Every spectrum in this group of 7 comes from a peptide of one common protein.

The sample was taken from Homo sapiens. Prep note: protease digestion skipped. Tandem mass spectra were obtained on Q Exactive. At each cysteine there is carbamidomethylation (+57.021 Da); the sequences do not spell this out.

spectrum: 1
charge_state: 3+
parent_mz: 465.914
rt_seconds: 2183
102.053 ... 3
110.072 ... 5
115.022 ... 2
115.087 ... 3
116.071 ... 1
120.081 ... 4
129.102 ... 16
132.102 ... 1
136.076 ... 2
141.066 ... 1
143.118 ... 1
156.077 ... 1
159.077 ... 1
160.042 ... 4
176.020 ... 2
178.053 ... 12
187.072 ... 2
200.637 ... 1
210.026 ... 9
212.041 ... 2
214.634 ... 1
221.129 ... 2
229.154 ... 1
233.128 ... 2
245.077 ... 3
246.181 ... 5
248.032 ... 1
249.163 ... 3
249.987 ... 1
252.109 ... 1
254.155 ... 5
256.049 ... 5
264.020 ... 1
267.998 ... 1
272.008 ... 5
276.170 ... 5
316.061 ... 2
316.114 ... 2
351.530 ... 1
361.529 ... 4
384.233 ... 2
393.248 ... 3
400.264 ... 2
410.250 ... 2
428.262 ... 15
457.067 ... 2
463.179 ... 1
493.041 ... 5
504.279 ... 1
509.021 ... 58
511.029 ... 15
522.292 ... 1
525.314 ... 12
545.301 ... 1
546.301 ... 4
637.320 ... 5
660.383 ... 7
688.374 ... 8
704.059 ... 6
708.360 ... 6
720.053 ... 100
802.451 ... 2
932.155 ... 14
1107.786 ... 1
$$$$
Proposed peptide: GRLTPYADEFKV, probability 99%
Annotated peaks: {"246.181": "y2", "393.248": "y3", "522.292": "y4", "637.320": "y5", "708.360": "y6", "428.262": "b4", "214.634": "b4^2", "525.314": "b5", "688.374": "b6", "229.154": "y2-17", "504.279": "y4-18", "410.250": "b4-18", "254.155": "b5-18^2", "400.264": "a4", "660.383": "a6", "120.081": "F immonium", "136.076": "Y immonium"}

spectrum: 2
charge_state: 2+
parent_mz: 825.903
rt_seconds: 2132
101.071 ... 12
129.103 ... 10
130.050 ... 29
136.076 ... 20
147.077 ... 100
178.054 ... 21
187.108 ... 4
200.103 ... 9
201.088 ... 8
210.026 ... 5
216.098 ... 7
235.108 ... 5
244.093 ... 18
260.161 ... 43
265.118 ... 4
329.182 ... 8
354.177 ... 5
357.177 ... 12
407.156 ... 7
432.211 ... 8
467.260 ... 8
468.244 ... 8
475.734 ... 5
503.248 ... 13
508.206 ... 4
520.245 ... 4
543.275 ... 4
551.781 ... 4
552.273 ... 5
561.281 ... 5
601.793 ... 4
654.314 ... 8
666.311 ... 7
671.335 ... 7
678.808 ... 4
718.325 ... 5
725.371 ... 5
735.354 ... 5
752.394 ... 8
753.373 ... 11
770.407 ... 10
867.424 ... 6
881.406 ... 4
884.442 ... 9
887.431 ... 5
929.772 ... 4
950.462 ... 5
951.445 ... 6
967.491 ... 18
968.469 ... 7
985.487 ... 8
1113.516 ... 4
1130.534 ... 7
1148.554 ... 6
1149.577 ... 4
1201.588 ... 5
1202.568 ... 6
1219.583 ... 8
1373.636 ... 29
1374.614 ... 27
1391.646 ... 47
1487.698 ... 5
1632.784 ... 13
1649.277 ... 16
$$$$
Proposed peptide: QDKLGEVNTYAGDLQ, probability 99%
Annotated peaks: {"147.077": "y1", "260.161": "y2", "432.211": "y4", "503.248": "y5", "666.311": "y6", "881.406": "y8", "244.093": "b2", "671.335": "b6", "770.407": "b7", "884.442": "b8", "985.487": "b9", "1148.554": "b10", "1219.583": "b11", "1391.646": "b13", "130.050": "y1-17", "357.177": "y3-18", "354.177": "b3-18", "467.260": "b4-18", "468.244": "b4-17", "654.314": "b6-17", "752.394": "b7-18", "753.373": "b7-17", "867.424": "b8-17", "967.491": "b9-18", "968.469": "b9-17", "1130.534": "b10-18", "1201.588": "b11-18", "1202.568": "b11-17", "601.793": "b11-17^2", "1373.636": "b13-18", "1374.614": "b13-17", "1487.698": "b14-17", "101.071": "a1", "216.098": "a2", "235.108": "int YA", "265.118": "int TY", "407.156": "int YAGD", "136.076": "Y immonium"}

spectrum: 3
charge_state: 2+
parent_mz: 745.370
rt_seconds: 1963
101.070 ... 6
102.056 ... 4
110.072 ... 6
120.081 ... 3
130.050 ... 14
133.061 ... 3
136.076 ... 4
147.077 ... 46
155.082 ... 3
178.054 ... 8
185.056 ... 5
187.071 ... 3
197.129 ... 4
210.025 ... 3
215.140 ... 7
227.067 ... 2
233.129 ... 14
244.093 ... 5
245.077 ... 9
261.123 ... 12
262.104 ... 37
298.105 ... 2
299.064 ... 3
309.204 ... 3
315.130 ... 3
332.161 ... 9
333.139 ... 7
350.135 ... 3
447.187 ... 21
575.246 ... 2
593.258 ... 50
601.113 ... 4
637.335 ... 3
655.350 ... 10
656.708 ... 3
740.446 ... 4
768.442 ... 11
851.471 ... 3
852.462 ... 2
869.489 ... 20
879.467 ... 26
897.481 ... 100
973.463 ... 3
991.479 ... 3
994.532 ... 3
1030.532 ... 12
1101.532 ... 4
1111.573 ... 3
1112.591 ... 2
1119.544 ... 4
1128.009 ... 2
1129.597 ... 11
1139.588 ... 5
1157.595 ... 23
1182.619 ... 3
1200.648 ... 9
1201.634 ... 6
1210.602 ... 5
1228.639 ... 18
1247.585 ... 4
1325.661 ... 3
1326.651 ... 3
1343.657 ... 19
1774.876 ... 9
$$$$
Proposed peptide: ELQQRLEPYADQ, probability 99%
Annotated peaks: {"147.077": "y1", "262.104": "y2", "333.139": "y3", "593.258": "y5", "991.479": "y8", "1119.544": "y9", "1247.585": "y10", "655.350": "b5", "768.442": "b6", "897.481": "b7", "994.532": "b8", "1157.595": "b9", "1228.639": "b10", "1343.657": "b11", "130.050": "y1-17", "244.093": "y2-18", "245.077": "y2-17", "315.130": "y3-18", "575.246": "y5-18", "973.463": "y8-18", "1101.532": "y9-18", "637.335": "b5-18", "879.467": "b7-18", "1139.588": "b9-18", "1325.661": "b11-18", "1326.651": "b11-17", "102.056": "a1", "215.140": "a2", "740.446": "a6", "869.489": "a7", "1129.597": "a9", "187.071": "int AD", "233.129": "int PY-28", "261.123": "int PY", "332.161": "int PYA", "350.135": "int YAD", "447.187": "int PYAD", "101.070": "Q immonium", "136.076": "Y immonium"}

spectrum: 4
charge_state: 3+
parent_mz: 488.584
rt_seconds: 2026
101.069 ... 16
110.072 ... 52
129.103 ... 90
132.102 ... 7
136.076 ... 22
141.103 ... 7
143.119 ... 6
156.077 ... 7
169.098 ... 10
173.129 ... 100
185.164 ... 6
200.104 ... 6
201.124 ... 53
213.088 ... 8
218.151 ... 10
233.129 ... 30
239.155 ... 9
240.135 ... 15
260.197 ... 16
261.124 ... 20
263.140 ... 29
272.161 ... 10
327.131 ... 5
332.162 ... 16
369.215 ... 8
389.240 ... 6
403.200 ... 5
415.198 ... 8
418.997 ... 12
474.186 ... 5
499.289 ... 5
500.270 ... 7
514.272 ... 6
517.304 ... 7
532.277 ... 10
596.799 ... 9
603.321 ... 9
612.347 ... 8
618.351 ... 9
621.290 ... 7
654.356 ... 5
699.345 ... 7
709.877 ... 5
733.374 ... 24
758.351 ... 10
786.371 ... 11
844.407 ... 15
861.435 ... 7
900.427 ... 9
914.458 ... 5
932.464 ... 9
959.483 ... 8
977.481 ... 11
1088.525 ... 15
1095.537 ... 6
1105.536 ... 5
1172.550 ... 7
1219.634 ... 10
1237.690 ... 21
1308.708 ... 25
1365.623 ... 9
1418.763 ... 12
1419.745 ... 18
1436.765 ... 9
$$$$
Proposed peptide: SLAPYAQDTQEKL, probability 99%
Annotated peaks: {"132.102": "y1", "260.197": "y2", "389.240": "y3", "517.304": "y4", "618.351": "y5", "733.374": "y6", "861.435": "y7", "932.464": "y8", "1095.537": "y9", "596.799": "y10^2", "201.124": "b2", "272.161": "b3", "369.215": "b4", "532.277": "b5", "603.321": "b6", "499.289": "y4-18", "500.270": "y4-17", "844.407": "y7-17", "914.458": "y8-18", "514.272": "b5-18", "173.129": "a2", "332.162": "int APY", "403.200": "int APYA", "474.186": "int DTQE", "136.076": "Y immonium"}

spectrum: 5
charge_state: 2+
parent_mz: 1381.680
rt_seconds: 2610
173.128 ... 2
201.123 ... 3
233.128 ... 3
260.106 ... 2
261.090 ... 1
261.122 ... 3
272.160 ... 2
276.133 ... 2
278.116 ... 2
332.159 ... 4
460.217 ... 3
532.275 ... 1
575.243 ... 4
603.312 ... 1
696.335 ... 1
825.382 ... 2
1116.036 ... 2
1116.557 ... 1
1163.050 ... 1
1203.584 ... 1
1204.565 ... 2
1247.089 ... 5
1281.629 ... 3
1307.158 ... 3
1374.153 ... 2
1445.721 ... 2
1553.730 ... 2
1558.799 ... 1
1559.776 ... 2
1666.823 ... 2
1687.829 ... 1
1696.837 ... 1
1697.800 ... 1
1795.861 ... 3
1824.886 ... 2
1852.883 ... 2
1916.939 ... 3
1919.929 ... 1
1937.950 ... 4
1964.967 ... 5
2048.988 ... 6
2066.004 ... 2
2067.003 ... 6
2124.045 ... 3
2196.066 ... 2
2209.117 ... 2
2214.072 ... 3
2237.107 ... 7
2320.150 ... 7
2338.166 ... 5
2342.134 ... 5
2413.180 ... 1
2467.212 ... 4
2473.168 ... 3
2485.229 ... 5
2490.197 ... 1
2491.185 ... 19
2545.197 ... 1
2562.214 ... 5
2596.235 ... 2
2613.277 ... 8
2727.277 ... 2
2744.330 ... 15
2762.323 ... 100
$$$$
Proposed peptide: SLAPYAQDTQEKLNHQLEGLTFQM, probability 99%
Annotated peaks: {"278.116": "y2", "696.335": "y6", "825.382": "y7", "1203.584": "y10", "1558.799": "y13", "1687.829": "y14", "1916.939": "y16", "1116.036": "y19^2", "2491.185": "y21", "2562.214": "y22", "1281.629": "y22^2", "201.123": "b2", "272.160": "b3", "532.275": "b5", "603.312": "b6", "1445.721": "b13", "1559.776": "b14", "1696.837": "b15", "1824.886": "b16", "1937.950": "b17", "2067.003": "b18", "2124.045": "b19", "2237.107": "b20", "2338.166": "b21", "2485.229": "b22", "2613.277": "b23", "1307.158": "b23^2", "260.106": "y2-18", "261.090": "y2-17", "2214.072": "y19-17", "2473.168": "y21-18", "2545.197": "y22-17", "1919.929": "b17-18", "2048.988": "b18-18", "2320.150": "b21-18", "2467.212": "b22-18", "2596.235": "b23-17", "173.128": "a2", "2209.117": "a20", "2762.323": "parent", "233.128": "int PY-28", "261.122": "int PY", "276.133": "int FQ", "332.159": "int APY", "460.217": "int PYAQ", "575.243": "int PYAQD"}

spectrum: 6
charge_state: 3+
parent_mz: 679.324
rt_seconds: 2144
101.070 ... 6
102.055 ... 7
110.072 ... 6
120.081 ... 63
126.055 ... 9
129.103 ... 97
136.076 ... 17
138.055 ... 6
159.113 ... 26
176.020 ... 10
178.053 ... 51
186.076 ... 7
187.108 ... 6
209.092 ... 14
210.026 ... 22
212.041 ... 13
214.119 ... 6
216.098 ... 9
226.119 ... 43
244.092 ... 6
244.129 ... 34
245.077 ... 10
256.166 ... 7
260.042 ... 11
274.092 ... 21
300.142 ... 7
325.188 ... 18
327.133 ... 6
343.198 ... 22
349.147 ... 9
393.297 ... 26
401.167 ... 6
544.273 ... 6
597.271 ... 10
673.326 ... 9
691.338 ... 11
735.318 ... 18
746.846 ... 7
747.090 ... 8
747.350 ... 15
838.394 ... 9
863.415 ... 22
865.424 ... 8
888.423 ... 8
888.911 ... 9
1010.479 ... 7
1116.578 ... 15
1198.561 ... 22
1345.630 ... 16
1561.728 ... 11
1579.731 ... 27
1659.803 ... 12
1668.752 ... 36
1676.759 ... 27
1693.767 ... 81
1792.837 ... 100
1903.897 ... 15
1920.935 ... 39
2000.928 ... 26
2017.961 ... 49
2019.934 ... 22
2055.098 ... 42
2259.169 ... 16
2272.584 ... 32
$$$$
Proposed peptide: DKVNSFFSTFKEKESQD, probability 99%
Annotated peaks: {"735.318": "y6", "863.415": "y7", "1010.479": "y8", "1198.561": "y10", "1345.630": "y11", "673.326": "y11^2", "746.846": "y12^2", "1579.731": "y13", "1693.767": "y14", "1792.837": "y15", "1920.935": "y16", "244.129": "b2", "343.198": "b3", "544.273": "b5", "691.338": "b6", "244.092": "y2-18", "245.077": "y2-17", "1561.728": "y13-18", "1676.759": "y14-17", "1903.897": "y16-17", "226.119": "b2-18", "325.188": "b3-18", "214.119": "int VN", "216.098": "int SQ", "101.070": "Q immonium", "102.055": "E immonium", "120.081": "F immonium"}

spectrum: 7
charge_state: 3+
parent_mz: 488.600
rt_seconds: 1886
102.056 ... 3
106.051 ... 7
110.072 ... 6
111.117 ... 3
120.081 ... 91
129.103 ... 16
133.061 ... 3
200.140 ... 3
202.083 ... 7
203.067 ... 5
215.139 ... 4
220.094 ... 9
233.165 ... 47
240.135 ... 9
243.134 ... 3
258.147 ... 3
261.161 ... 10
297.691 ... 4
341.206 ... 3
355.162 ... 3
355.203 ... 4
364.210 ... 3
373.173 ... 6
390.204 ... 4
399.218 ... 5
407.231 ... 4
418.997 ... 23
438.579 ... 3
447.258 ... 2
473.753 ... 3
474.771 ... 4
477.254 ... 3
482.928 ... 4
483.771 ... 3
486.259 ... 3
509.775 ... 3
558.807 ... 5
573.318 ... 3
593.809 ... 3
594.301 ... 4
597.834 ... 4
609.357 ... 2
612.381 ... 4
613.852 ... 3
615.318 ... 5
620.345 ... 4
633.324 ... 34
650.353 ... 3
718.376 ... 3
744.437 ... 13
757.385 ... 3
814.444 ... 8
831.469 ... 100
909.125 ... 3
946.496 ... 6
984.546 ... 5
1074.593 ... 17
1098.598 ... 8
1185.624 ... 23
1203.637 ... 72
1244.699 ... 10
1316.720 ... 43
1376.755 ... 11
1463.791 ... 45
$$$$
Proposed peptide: FLEKDLRDKVNS, probability 99%
Annotated peaks: {"106.051": "y1", "220.094": "y2", "447.258": "y4", "831.469": "y7", "946.496": "y8", "473.753": "y8^2", "1074.593": "y9", "1203.637": "y10", "1316.720": "y11", "261.161": "b2", "390.204": "b3", "633.324": "b5", "573.318": "b9^2", "1244.699": "b10", "202.083": "y2-18", "203.067": "y2-17", "814.444": "y7-17", "407.231": "y7-18^2", "1185.624": "y10-18", "593.809": "y10-17^2", "650.353": "y11-17^2", "615.318": "b5-18", "613.852": "b10-18^2", "233.165": "a2", "482.928": "parent-17^3", "1463.791": "parent", "215.139": "int LE-28", "240.135": "int EK-18", "243.134": "int LE", "258.147": "int EK", "355.162": "int EKD-18", "373.173": "int EKD", "486.259": "int LEKD", "102.056": "E immonium", "120.081": "F immonium"}

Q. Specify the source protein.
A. Apolipoprotein A-IV (APOA4, P06727).

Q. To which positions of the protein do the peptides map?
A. QDKLGEVNTYAGDLQ (63-77), ELQQRLEPYADQ (130-141), GRLTPYADEFKV (199-210), SLAPYAQDTQEKL (222-234), SLAPYAQDTQEKLNHQLEGLTFQM (222-245), FLEKDLRDKVNS (342-353), DKVNSFFSTFKEKESQD (349-365).

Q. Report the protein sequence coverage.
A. Out of 396 residues, 87; that is 22%.